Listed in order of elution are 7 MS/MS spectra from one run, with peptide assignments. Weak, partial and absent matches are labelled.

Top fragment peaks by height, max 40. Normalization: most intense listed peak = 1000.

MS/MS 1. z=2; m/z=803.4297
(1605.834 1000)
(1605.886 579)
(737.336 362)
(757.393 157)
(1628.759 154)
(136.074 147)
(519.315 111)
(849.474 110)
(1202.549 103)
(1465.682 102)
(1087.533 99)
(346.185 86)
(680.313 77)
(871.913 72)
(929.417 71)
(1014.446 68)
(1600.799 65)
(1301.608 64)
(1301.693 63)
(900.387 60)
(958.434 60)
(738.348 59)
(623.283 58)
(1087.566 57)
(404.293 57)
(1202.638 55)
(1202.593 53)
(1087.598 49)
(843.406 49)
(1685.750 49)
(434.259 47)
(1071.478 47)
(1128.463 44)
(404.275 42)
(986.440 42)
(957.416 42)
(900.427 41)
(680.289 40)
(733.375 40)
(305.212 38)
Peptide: [+304.2054]-VDSSGVPQGGSVGR
Certainty: low
Peak labels:
  757.393 y8+
  1087.533 y12+
  1202.593 y13+
  404.275 b1+
  519.315 b2+
  849.474 b6+
  305.212 tag ion

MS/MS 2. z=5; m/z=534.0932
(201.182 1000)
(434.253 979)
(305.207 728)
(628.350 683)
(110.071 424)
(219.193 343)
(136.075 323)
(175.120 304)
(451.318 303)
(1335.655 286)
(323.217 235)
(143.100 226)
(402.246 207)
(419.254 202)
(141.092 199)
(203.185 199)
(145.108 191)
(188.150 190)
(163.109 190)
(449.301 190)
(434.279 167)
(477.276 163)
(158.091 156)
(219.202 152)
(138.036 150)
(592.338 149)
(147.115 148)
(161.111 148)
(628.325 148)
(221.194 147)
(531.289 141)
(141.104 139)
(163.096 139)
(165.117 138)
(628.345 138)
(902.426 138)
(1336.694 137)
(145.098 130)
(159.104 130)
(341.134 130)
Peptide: [+304.2054]-EIEMQREDLASK[+304.2054]PENIR
Certainty: fairly high
Precursor mass error: -0.8 ppm
Explained intensity: 21%
Backbone bonds with an ion: 6 of 16
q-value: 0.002
Peak labels:
  175.120 y1+
  402.246 y3+
  531.289 y4+
  628.345 y5+
  434.253 b1+
  1335.655 b8+
  158.091 y1-NH3+

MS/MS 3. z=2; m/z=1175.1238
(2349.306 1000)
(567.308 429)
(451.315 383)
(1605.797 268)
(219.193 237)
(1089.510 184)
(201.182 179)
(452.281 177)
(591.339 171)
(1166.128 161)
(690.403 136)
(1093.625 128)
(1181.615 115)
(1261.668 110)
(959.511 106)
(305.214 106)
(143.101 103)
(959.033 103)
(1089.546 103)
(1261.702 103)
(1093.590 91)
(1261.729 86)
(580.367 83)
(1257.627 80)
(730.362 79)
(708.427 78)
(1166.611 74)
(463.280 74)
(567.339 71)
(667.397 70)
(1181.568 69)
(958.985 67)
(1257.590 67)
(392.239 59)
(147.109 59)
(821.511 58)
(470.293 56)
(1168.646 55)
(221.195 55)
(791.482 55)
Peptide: [+304.2054]-SAQVTSSTDFAELQEK[+304.2054]
Certainty: high
Precursor mass error: +0.4 ppm
Explained intensity: 27%
Backbone bonds with an ion: 9 of 15
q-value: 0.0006
Peak labels:
  451.315 y1+
  580.367 y2+
  708.427 y3+
  821.511 y4+
  1168.646 y7+
  392.239 b1+
  463.280 b2+
  591.339 b3+
  690.403 b4+
  1181.615 b9+
  1166.128 precursor-H2O++
  1166.611 precursor-NH3++
  305.214 tag ion

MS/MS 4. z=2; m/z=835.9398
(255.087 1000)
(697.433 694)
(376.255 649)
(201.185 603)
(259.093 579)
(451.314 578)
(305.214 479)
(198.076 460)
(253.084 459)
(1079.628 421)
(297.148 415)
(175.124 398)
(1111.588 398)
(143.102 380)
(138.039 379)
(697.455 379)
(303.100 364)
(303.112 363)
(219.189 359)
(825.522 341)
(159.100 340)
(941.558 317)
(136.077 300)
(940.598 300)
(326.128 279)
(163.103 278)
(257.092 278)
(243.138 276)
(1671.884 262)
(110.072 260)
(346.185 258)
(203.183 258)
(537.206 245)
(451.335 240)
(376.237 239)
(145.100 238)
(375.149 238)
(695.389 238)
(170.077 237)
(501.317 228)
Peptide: [+42.0106]-MEAYGGILVDEK[+304.2054]
Certainty: fairly high
Precursor mass error: +6.6 ppm
Explained intensity: 15%
Backbone bonds with an ion: 4 of 11
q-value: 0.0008
Peak labels:
  451.314 y1+
  695.389 y3+
  303.100 b2+
  537.206 b4+
  136.077 imm. Y
  305.214 tag ion

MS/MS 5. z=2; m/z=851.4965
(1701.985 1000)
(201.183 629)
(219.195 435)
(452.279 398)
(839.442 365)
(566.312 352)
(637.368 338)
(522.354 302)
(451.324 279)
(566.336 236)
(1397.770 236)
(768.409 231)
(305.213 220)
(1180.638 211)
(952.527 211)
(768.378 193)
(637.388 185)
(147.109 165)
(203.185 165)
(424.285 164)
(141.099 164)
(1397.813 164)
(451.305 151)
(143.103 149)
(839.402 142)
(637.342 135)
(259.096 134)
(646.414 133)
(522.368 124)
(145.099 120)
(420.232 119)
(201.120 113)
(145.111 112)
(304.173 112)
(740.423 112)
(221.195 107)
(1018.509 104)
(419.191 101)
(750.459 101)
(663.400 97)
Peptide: [+304.2054]-FNAMALLDAK[+304.2054]
Certainty: high
Precursor mass error: +2.3 ppm
Explained intensity: 45%
Backbone bonds with an ion: 8 of 9
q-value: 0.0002
Peak labels:
  451.324 y1+
  522.354 y2+
  637.388 y3+
  750.459 y4+
  452.279 b1+
  637.368 b3+
  768.409 b4+
  839.442 b5+
  952.527 b6+
  1180.638 b8+
  424.285 a1+
  1701.985 precursor+
  305.213 tag ion

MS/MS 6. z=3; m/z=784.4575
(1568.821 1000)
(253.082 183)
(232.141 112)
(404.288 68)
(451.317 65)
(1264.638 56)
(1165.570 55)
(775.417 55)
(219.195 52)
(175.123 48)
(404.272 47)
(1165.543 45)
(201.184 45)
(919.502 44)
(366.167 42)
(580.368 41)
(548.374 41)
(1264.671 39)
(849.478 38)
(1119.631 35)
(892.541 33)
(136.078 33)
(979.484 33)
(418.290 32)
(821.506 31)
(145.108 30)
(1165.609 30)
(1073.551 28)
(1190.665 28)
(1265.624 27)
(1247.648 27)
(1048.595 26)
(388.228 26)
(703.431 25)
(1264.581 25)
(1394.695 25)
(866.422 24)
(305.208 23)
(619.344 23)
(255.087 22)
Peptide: [+304.2054]-ISVMGGAQAAGVLAQIEK[+304.2054]
Certainty: fairly high
Precursor mass error: +0.1 ppm
Explained intensity: 13%
Backbone bonds with an ion: 10 of 17
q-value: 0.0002
Peak labels:
  451.317 y1+
  580.368 y2+
  821.506 y4+
  892.541 y5+
  418.290 b1+
  849.478 b6+
  1048.595 b8+
  1119.631 b9+
  1190.665 b10+
  1247.648 b11+

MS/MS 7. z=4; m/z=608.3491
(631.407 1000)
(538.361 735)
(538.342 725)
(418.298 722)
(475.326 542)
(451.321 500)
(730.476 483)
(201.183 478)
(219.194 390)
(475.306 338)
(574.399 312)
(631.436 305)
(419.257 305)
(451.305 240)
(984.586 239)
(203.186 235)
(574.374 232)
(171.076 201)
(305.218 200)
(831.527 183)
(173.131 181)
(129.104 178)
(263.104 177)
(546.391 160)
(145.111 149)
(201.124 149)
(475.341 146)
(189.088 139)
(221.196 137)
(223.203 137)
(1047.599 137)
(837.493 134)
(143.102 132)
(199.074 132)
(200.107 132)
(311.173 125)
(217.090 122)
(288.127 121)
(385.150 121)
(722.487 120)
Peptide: [+304.2054]-IGVGVTSEAQSIFDALSK[+304.2054]
Certainty: high
Precursor mass error: +1.9 ppm
Explained intensity: 52%
Backbone bonds with an ion: 10 of 17
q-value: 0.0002
Peak labels:
  451.321 y1+
  538.342 y2+
  837.493 y5+
  419.257 y5++
  984.586 y6+
  418.298 b1+
  475.326 b2+
  631.407 b4+
  730.476 b5+
  831.527 b6+
  1047.599 b8+
  546.391 a3+
  171.076 int(TS-H2O)
  189.088 int(TS)
  201.124 int(VT)
  263.104 int(FD)

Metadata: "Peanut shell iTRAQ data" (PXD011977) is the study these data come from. The sample analysed here came from Arachis hypogaea. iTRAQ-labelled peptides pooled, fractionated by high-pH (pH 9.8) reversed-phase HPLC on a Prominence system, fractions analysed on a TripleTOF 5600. Sample conditions: run type: fraction series; material: shell; extract: high-pH reversed-phase peptide fraction; itraq channels: mixed treatment conditions. Proteins were digested with trypsin. The data come from TripleTOF 5600.